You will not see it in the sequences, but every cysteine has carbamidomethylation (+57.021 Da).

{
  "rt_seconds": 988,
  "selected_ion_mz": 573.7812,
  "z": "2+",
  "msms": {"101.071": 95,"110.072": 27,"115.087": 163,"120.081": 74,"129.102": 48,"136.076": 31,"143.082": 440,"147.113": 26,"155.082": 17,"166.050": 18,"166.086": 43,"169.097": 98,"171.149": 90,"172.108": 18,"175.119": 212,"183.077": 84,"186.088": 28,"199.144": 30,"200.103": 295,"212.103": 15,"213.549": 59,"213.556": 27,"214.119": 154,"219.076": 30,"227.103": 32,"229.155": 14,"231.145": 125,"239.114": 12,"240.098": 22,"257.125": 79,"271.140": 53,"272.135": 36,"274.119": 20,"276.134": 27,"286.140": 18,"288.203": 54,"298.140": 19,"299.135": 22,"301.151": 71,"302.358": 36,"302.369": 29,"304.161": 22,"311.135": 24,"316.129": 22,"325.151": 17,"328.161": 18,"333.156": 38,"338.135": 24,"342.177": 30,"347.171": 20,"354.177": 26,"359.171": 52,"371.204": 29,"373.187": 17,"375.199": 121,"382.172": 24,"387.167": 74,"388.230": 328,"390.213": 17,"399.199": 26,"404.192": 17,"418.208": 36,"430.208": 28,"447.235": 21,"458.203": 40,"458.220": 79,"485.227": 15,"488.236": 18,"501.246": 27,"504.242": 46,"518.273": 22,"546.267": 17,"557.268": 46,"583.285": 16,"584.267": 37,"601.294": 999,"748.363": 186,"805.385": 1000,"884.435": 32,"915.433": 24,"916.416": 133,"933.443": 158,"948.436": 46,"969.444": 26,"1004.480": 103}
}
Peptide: AAAQGFPEAER, firm
Modified residues: none; Calculated monoisotopic mass: 1145.5465 Da; Precursor mass error: +1.1 ppm; Bonds covered: 9 of 10
Ion assignments:
mz,ion
175.119,y1
304.161,y2
375.199,y3
504.242,y4
601.294,y5
301.151,y5^2
748.363,y6
805.385,y7
933.443,y8
1004.480,y9
143.082,b2
214.119,b3
342.177,b4
399.199,b5
546.267,b6
583.285,y5-H2O
584.267,y5-NH3
915.433,y8-H2O
916.416,y8-NH3
458.220,y8-H2O^2
325.151,b4-NH3
382.172,b5-NH3
115.087,a2
371.204,a5
518.273,a6
172.108,int. AQ-CO
186.088,int. QG
200.103,int. AQ
227.103,int. PE
257.125,int. AQG
271.140,int. AAQ
298.140,int. PEA
328.161,int. AAQG
333.156,int. QGF
404.192,int. AQGF
430.208,int. QGFP
101.071,Q immonium
120.081,F immonium

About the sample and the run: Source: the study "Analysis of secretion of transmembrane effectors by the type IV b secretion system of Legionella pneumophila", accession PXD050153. Sample species: Legionella pneumophila. Protease for the digest: trypsin. Peptides were fragmented with HCD and the spectra were recorded on Q Exactive.